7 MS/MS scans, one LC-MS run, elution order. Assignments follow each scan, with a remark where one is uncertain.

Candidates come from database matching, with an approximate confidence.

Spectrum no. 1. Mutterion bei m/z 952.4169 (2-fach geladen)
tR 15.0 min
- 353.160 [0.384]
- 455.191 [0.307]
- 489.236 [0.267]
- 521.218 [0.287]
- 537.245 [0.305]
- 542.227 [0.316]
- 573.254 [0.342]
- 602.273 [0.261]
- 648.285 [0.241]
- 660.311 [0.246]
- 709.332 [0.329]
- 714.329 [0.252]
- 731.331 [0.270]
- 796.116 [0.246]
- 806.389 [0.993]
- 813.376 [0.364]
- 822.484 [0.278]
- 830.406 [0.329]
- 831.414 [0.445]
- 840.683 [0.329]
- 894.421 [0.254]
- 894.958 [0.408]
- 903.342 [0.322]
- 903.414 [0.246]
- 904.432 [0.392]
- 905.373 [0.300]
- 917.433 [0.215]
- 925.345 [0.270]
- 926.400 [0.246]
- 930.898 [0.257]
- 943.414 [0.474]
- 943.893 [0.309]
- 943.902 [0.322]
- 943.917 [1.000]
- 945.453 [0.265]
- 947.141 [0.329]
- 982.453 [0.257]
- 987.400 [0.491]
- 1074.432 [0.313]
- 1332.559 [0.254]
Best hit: QNQTTSAVST[Phospho]PASSETSK [0.85]
Chemical formula: C72H123N22O36P; Calculated monoisotopic mass: 1902.8208 Da; Bond coverage: 6 of 17; Residues whose order the peaks leave open: Q1-T5, S6-A7, A12-K18
Peak annotations: y7 = 709.33 | y8 = 806.39 | y9 = 987.40 | y10 = 1074.43 | b5 = 573.25 | b7 = 731.33 | b8 = 830.41 | b9 = 917.43 | b3-H2O = 353.16 | b4-NH3 = 455.19 | b8-NH3 = 813.38 | precursor-H2O^2 = 943.41 | precursor-NH3^2 = 943.90 | precursor-H2O^2 iso1 = 943.92

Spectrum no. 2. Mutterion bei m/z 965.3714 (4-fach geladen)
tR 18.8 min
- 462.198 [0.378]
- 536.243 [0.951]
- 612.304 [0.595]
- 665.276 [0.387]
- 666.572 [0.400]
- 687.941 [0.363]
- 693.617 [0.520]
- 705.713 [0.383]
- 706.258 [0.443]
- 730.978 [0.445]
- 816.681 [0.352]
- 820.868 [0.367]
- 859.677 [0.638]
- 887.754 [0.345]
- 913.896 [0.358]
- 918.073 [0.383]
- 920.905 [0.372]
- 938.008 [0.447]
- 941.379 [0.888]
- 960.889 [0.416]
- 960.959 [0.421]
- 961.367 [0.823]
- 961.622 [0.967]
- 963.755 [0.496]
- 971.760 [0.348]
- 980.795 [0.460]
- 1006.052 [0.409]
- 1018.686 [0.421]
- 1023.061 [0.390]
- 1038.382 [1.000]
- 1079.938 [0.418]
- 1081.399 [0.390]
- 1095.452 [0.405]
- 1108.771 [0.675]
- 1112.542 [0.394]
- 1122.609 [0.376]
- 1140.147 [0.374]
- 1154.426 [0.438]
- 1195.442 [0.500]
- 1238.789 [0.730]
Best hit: RLEGTEHRQDNDT[Phospho]GNEEQEEEEDDEEEMEEK [0.35]; or RLEGT[Phospho]EHRQDNDTGNEEQEEEEDDEEEMEEK [0.25]
Same sequence; the site is what is uncertain.
Peak annotations, taking the likeliest candidate: y4 = 536.24 | y5 = 665.28 | y8 = 1038.38 | y11^2 = 706.26 | b17^3 = 687.94 | b18^2 = 1095.45 | b21^3 = 859.68 | precursor-H2O^4 = 960.89

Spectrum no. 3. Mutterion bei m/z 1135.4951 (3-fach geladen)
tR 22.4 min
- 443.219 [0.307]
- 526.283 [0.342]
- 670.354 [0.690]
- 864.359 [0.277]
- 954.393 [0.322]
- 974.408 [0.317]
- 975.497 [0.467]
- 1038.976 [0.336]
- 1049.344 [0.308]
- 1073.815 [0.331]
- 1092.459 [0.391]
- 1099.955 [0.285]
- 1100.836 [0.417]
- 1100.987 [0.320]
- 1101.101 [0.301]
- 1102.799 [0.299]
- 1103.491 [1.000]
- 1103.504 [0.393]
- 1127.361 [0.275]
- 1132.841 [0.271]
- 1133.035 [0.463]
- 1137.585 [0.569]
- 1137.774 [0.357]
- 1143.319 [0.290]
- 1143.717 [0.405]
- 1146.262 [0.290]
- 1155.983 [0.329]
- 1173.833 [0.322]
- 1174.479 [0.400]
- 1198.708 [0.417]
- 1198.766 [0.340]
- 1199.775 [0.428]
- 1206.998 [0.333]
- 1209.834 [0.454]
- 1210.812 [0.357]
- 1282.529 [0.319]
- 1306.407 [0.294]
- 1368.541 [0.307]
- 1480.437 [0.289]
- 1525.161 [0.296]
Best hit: NAVASVQNGPGGGPSSSSIGSASKSDES[Phospho]STEETDK [0.20]; or NAVASVQNGPGGGPSSSSIGSASKSDESS[Phospho]TEETDK [0.15]; or NAVASVQNGPGGGPSSSSIGSASKS[Phospho]DESSTEETDK [0.05]
Same sequence; the site is what is uncertain.
Peak annotations, taking the likeliest candidate: y21^2 = 1099.96 | y26^2 = 1282.53 | y31^2 = 1525.16 | b5 = 443.22 | b7 = 670.35

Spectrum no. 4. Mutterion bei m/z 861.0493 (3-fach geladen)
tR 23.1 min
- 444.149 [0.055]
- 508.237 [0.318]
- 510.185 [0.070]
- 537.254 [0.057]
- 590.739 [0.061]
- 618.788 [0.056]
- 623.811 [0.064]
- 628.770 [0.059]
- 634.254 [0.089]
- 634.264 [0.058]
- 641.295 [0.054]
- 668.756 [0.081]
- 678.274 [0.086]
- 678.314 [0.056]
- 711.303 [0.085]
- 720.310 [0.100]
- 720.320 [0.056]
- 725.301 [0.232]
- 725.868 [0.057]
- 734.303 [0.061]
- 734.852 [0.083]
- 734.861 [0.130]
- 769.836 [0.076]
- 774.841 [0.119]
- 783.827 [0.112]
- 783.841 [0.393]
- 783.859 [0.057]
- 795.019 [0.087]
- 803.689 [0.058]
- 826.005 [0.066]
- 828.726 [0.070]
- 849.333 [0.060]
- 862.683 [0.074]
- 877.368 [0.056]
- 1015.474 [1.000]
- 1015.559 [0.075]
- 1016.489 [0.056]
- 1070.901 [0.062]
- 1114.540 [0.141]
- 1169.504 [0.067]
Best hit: EAAEQAERS[Phospho]QSSIVPEEEQAANK [0.40]; or EAAEQAERSQS[Phospho]SIVPEEEQAANK [0.15]
Same sequence; the site is what is uncertain.
Peak annotations, taking the likeliest candidate: y9 = 1015.47 | y9^2 = 508.24 | y10 = 1114.54 | b10^2 = 590.74 | b11^2 = 634.25 | b13^2 = 734.30 | b14^2 = 783.84 | b7-H2O = 711.30 | b11-H3PO4 = 1169.50 | b12-H3PO4^2 = 628.77 | b12-H2O^2 = 668.76 | b13-H2O^2 = 725.30 | b14-H3PO4^2 = 734.85 | b14-H2O^2 = 774.84

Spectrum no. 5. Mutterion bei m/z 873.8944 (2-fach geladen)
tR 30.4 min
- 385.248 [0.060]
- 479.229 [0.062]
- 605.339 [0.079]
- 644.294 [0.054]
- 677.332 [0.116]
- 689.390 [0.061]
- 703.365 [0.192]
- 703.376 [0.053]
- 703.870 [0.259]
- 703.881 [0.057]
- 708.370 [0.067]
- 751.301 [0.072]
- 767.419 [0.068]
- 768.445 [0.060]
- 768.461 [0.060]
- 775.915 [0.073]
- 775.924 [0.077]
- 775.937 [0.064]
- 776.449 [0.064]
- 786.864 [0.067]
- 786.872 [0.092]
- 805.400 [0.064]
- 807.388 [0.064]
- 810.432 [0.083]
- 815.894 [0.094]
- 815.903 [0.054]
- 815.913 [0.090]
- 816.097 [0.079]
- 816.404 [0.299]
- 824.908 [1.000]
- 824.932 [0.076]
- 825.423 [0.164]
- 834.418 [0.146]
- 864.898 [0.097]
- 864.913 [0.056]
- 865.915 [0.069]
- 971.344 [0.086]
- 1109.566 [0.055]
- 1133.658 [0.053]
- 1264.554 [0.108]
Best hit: SSS[Phospho]PVTELASRS[Phospho]PIR [0.70]; or SSS[Phospho]PVTELAS[Phospho]RSPIR [0.10]
Same sequence; the site is what is uncertain.
Peak annotations, taking the likeliest candidate: y3 = 385.25 | y12^2 = 703.37 | y13^2 = 786.86 | y7-H3PO4 = 768.45 | b12-H3PO4 = 1264.55 | precursor-H3PO4^2 = 824.91 | precursor-H2O^2 = 864.90 | y12^2 iso1 = 703.87

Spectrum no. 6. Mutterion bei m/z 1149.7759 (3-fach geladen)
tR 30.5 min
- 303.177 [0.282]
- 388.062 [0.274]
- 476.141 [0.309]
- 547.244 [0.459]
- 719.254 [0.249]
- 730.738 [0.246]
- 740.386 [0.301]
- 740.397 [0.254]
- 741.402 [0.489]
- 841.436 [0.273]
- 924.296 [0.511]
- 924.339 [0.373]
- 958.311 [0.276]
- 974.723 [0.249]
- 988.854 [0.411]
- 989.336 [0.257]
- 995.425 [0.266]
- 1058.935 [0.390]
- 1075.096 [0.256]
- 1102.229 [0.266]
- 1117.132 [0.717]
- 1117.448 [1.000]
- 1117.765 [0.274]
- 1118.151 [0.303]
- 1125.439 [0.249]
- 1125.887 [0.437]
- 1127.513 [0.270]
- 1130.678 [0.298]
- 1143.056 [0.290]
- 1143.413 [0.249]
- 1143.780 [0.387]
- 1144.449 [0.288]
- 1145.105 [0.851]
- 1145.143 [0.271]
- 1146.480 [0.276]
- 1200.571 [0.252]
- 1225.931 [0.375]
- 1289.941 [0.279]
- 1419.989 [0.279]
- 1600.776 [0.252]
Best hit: LLQQQEEEEAC[Carbamidomethyl]LEEEEEEEDS[Phospho]DEEDQR [0.90]
Chemical formula: C132H204N35O69PS; Calculated monoisotopic mass: 3446.2988 Da; Bond coverage: 8 of 26; Residues whose order the peaks leave open: L1-E6, A10-E13, E17-D20, S21-E23, E24-D25, Q26-R27
Peak annotations: y2 = 303.18 | y4 = 547.24 | y7 = 958.31 | y11^2 = 730.74 | y14^2 = 924.30 | y20^2 = 1289.94 | b6 = 740.40 | b9 = 1127.51 | precursor-H2O^3 = 1143.78

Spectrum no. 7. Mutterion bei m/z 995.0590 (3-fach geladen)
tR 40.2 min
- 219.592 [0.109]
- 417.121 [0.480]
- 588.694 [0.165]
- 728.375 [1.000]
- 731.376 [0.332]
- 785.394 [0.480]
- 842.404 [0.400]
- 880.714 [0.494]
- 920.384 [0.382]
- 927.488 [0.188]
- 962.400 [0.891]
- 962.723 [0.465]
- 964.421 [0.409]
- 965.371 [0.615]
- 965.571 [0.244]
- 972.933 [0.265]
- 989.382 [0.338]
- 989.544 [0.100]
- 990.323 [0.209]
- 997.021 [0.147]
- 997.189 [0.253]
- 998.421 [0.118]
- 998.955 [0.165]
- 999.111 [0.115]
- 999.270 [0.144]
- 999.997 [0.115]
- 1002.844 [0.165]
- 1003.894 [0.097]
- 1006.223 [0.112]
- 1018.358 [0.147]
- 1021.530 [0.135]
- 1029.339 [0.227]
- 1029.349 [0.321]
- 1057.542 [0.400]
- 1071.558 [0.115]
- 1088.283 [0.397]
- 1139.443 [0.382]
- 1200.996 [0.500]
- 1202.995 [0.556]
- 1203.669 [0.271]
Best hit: DDDAYKT[Phospho]EDS[Phospho]DDIHFEPVVQMPEK [0.45]; or DDDAY[Phospho]KTEDS[Phospho]DDIHFEPVVQMPEK [0.35]; or DDDAY[Phospho]KT[Phospho]EDSDDIHFEPVVQMPEK [0.05]
Same sequence; the site is what is uncertain.
Peak annotations, taking the likeliest candidate: y6 = 731.38 | y8 = 927.49 | y14^2 = 842.40 | b4 = 417.12 | b8 = 1018.36 | y17-H3PO4^2 = 998.96 | precursor-H3PO4^3 = 962.40 | precursor-NH3^3 = 989.38

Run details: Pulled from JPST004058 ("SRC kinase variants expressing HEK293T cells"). Sample organism: Homo sapiens. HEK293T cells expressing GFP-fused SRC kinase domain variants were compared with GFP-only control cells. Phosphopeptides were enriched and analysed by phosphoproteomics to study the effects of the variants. Recorded for this sample: strain: HEK293T; material: cell lysate; extract: TiO2 phosphopeptide enrichment; genotype: GFP only (control). The proteins underwent trypsin digestion.